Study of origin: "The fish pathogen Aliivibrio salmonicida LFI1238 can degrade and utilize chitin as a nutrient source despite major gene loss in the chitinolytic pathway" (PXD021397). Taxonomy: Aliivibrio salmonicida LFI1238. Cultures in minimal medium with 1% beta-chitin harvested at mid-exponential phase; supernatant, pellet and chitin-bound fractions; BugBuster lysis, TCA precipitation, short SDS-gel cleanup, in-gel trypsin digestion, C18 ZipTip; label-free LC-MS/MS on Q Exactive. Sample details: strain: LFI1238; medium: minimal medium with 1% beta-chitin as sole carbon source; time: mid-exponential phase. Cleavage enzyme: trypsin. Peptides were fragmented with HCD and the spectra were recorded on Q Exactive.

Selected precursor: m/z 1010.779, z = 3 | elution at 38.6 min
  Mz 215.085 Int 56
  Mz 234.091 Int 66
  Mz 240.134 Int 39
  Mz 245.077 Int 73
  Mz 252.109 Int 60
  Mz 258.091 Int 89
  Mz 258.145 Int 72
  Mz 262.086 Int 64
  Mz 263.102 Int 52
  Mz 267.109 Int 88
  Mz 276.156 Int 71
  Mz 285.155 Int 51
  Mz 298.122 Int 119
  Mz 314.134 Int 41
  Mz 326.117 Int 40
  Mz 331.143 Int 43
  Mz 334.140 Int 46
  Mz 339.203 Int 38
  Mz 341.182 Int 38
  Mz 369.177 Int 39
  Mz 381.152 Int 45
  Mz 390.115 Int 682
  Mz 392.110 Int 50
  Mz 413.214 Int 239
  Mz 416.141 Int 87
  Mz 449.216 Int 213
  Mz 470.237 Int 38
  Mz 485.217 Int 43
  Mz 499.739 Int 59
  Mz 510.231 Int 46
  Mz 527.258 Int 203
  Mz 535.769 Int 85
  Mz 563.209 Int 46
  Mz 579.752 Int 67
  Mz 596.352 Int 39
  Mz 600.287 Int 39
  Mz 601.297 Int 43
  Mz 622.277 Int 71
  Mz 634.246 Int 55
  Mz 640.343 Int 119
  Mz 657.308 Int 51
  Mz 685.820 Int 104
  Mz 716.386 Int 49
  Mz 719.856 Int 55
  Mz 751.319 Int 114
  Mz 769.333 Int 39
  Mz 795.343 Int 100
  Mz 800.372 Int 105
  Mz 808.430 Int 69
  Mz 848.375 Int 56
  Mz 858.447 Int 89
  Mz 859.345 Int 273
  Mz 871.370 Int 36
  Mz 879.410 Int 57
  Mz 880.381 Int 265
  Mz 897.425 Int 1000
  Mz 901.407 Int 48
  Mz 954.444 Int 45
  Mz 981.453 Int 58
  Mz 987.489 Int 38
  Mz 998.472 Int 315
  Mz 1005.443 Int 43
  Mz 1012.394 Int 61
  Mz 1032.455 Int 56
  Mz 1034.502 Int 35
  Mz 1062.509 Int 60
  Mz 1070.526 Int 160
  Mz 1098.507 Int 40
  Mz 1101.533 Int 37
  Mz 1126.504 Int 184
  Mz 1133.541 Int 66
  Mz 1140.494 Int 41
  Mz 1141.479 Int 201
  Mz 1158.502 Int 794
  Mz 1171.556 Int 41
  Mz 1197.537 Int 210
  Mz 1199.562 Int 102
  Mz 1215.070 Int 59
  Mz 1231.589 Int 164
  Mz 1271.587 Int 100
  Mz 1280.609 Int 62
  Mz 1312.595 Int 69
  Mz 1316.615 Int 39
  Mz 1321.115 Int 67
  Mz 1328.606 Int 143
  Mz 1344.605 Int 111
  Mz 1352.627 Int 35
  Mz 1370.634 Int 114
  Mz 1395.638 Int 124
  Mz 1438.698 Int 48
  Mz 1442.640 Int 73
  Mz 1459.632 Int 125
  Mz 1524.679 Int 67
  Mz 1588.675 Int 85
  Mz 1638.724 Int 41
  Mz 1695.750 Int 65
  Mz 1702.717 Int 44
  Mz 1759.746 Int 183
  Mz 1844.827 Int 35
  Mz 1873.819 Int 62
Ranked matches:
1. C[Pyro-carbamidomethyl]VM[Oxidation]PDTRPGIAFDENGIC[Carbamidomethyl]TPC[Carbamidomethyl]LNHEK	75%
Matched peaks:
a2	215.085
internal C[Carbamidomethyl]T-CO	234.091
internal DE	245.077
internal NH	252.109
internal PC[Carbamidomethyl]	258.091
y2-H2O	258.145
internal C[Carbamidomethyl]T	262.086
internal FD	263.102
internal HE	267.109
y2	276.156
internal NGI	285.155
internal PDT	314.134
b3-CH4SO	326.117
internal GIC[Carbamidomethyl]	331.143
internal AFD	334.140
internal PGIA	339.203
internal NHE	381.152
b3	390.115
y3	413.214
internal DENG	416.141
y7^2+	449.216
internal PDTR	470.237
internal PC[Carbamidomethyl]LN	485.217
y8^2+	499.739
y4-NH3	510.231
y4	527.258
y9^2+	579.752
internal PGIAFD	601.297
internal PC[Carbamidomethyl]LNH	622.277
y5	640.343
internal PC[Carbamidomethyl]LNHE	751.319
b7-CH4SO	795.343
y6	800.372
b7	859.345
b16-H2O^2+	871.370
y7-H2O	879.410
b16^2+	880.381
y7	897.425
y8-NH3	981.453
y8	998.472
b10-CH4SO	1062.509
a10	1098.507
b10	1126.504
b11-CH4SO	1133.541
y9-H2O	1140.494
y9-NH3	1141.479
y9	1158.502
b11	1197.537
y21^2+	1215.070
y10	1271.587
b12-CH4SO	1280.609
y23-NH3^2+	1312.595
a12	1316.615
y23^2+	1321.115
y11	1328.606
b12	1344.605
b13-CH4SO	1395.638
y12	1442.640
b13	1459.632
b14-CH4SO	1524.679
b14	1588.675
b15-CH4SO	1638.724
b16-CH4SO	1695.750
b15	1702.717
b16	1759.746